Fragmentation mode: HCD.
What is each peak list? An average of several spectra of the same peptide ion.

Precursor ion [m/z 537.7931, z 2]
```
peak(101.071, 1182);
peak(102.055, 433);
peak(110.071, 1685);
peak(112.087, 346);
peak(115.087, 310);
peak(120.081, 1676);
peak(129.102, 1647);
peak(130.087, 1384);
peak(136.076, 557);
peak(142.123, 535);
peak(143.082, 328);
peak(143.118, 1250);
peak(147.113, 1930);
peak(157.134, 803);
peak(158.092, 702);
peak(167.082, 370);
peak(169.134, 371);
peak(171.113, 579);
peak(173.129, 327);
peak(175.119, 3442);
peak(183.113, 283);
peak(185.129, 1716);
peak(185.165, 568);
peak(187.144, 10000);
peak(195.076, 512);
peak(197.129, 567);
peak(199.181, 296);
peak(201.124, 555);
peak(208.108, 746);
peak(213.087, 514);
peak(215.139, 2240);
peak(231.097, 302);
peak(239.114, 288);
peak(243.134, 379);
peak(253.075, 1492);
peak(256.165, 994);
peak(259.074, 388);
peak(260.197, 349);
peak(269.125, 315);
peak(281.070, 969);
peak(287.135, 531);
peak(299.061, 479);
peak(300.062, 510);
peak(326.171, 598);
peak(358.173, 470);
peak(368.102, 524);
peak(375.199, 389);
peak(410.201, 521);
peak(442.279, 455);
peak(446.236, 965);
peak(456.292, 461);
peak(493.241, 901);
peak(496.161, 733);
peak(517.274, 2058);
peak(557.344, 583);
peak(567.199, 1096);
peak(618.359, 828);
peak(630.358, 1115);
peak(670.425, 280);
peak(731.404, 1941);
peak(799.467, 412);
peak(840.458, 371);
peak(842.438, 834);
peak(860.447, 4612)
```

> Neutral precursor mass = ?
With 1.00728 as the proton mass, (m/z − 1.00728) × 2 = 1073.572 Da.

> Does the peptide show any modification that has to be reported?
No modification to report.

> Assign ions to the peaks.
175.119 = y1 +R; 375.199 = y3 +AE; 446.236 = y4 +A; 517.274 = y5 +A; 630.358 = y6 +L; 731.404 = y7 +T; 860.447 = y8 +E; 215.139 = b2 +TI; 158.092 = y1-NH3; 287.135 = y2-NH3; 358.173 = y3-NH3; 842.438 = y8-H2O; 197.129 = b2-H2O; 326.171 = b3-H2O; 187.144 = a2; 115.087 = internal AA-CO; 143.082 = internal AA; 157.134 = internal LA-CO; 185.129 = internal LA; 213.087 = internal ET-H2O; 231.097 = internal ET; 243.134 = internal IE; 256.165 = internal LAA; 102.055 = imm(E); 112.087 = imm(R-NH3)

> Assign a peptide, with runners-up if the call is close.
TIETLAAAER [99%]

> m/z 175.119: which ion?
Peak m/z 175.119 -> y1: the last residue (R), charge 1+.